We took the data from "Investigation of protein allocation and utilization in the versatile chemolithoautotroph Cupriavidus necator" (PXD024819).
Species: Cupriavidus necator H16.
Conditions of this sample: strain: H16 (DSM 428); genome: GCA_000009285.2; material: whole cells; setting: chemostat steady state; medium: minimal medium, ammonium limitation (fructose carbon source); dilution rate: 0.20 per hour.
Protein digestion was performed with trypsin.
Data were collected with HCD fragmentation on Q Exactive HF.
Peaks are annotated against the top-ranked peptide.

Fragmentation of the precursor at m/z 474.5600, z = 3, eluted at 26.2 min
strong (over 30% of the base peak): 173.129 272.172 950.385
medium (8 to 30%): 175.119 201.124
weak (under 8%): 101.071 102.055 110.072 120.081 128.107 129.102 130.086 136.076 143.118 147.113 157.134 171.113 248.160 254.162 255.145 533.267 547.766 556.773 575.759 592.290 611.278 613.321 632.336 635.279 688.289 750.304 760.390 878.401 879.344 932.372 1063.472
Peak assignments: 175.119 y1 +R, 272.172 y2 +P, 611.278 y10(2+), 201.124 b2 +SL, 575.759 b10(2+), 254.162 y2-H2O, 255.145 y2-NH3, 173.129 a2, 102.055 Imm-E, 120.081 Imm-F
Proposed sequence: SLAEDRSEFDPR, fairly confident, 90%
Mods: none
Molecular formula: C59H92N18O23
Mass error: -0.1 ppm
Share of listed intensity explained: 65%
Bond coverage: 3 of 11
Observed mass: 1420.658 Da